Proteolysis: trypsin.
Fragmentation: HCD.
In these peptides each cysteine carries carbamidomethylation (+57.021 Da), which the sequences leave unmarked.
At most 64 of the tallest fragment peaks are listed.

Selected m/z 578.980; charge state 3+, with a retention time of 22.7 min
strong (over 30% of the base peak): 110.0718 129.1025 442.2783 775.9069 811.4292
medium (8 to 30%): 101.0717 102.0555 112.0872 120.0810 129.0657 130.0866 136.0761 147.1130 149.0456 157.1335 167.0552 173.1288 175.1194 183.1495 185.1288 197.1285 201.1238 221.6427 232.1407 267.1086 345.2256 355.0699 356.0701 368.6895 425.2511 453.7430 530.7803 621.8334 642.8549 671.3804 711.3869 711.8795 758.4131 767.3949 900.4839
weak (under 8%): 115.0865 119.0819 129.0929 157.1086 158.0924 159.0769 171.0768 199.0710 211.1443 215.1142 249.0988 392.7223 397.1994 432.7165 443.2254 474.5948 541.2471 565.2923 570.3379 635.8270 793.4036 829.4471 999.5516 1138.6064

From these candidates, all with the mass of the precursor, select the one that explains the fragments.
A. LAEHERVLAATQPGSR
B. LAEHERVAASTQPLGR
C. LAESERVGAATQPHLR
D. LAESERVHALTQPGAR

B.

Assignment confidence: 0.99
Identified fragments: 101.07 = imm. Q, 102.06 = imm. E, 110.07 = imm. H, 112.09 = imm. R-NH3, 157.11 = y1-H2O, 157.13 = a2, 158.09 = y1-NH3, 159.08 = internal-AS, 175.12 = y1, 183.15 = internal-PL-CO, 185.13 = b2, 211.14 = internal-PL, 215.11 = y2-NH3, 221.64 = y4 2+, 232.14 = y2, 249.10 = internal-EH-H2O, 267.11 = internal-EH, 345.23 = y3, 368.69 = b6 2+, 425.25 = y4-NH3, 442.28 = y4, 453.74 = b8 2+, 474.59 = y13 3+, 570.34 = y5, 642.85 = y12 2+, 671.38 = y6, 711.39 = y13 2+, 758.41 = y7, 767.39 = y14-NH3 2+, 775.91 = y14 2+, 811.43 = y15 2+, 829.45 = y8, 900.48 = y9, 999.55 = y10